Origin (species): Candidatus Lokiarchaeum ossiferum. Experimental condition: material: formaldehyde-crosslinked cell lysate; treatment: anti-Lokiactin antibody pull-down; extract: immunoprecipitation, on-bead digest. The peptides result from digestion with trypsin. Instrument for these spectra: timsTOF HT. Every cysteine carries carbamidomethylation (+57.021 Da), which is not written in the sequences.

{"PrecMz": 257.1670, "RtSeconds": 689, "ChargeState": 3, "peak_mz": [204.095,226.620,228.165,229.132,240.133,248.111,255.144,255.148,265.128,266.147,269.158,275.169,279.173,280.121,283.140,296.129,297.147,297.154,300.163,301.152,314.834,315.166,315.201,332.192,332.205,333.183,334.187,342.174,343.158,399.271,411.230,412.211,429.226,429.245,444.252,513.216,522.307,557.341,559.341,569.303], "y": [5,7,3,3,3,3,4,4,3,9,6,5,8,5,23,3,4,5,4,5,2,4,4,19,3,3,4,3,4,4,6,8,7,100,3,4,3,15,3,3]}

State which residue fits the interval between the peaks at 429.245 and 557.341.
Measured gap 128.096 versus residue mass 128.095: a match to lysine (K).

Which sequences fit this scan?
* LVKPGQK	strong, 95%

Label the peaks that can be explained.
275.169 [y2+]; 279.173 [y5++]; 283.140 [int PGQ]; 315.166 [y3-NH3+]; 332.192 [y3+]; 429.245 [y4+]; 557.341 [y5+]

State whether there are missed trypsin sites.
No.

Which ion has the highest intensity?
Assignment for m/z 429.245: y4+, i.e. the last 4 residues (PGQK), charge 1+.

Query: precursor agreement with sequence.
-8.6 ppm, based on a calculated m/z of 257.1692.